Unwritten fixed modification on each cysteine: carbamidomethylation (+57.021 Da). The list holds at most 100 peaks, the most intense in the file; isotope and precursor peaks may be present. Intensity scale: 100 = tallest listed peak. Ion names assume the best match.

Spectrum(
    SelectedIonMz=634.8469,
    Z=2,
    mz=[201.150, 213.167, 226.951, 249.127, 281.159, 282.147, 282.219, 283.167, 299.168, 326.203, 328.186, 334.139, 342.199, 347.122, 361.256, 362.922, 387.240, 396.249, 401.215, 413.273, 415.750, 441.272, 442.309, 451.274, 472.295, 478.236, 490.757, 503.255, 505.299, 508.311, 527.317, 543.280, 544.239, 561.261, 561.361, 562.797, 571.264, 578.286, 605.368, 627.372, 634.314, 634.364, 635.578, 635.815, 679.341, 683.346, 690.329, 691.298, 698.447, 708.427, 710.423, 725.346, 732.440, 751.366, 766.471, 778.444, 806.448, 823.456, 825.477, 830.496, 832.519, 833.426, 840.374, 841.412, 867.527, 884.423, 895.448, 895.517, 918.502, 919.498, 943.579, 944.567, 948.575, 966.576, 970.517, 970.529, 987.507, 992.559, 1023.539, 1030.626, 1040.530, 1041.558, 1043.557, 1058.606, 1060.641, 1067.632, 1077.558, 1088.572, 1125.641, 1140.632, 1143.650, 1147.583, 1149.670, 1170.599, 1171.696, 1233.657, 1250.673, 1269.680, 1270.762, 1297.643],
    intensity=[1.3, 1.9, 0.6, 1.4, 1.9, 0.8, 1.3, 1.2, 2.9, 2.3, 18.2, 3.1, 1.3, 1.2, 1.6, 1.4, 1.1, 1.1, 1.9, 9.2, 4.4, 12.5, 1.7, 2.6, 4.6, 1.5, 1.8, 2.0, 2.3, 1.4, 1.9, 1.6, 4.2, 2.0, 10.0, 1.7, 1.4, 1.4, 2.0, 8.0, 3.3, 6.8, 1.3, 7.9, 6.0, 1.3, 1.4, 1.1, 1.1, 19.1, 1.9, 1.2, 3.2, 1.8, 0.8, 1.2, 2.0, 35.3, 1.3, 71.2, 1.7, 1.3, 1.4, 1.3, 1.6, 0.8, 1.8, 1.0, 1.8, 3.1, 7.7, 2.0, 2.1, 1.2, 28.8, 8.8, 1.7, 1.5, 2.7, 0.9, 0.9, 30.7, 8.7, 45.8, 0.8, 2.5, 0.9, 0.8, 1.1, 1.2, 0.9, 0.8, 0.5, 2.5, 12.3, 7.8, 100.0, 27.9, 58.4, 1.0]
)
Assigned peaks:
b_3-H2O 281.159
b_3-NH3 282.147
b_3 299.168
b_8-H2O 2+ 503.255
b_5-NH3 544.239
b_5 561.261
y_4 561.361
b_6-H2O 690.329
b_6-NH3 691.298
y_5 708.427
y_6 823.456
y_7 970.529
y_8-H2O 1023.539
y_8 1041.558
y_9 1140.632
Proposed peptide: QVAFDFTK(hib)VK [moderate]; alternatively QVAFDFTKVK(hib) [very low]
From protein: Phosphatidylinositol-binding clathrin assembly protein (Picalm, Q7M6Y3) | Protein positions: 140-149 | Species: Mus musculus

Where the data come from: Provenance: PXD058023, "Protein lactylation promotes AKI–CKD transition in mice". Sample species: Mus musculus. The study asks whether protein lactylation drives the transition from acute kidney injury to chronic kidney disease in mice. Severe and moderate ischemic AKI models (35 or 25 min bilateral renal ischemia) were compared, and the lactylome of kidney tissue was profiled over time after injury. Sample conditions: material: kidney. The proteins were cleaved with trypsin. Instrument = timsTOF Pro. Peaks come from MaxQuant's processed lists, in which most multiply charged fragments are given as 1+.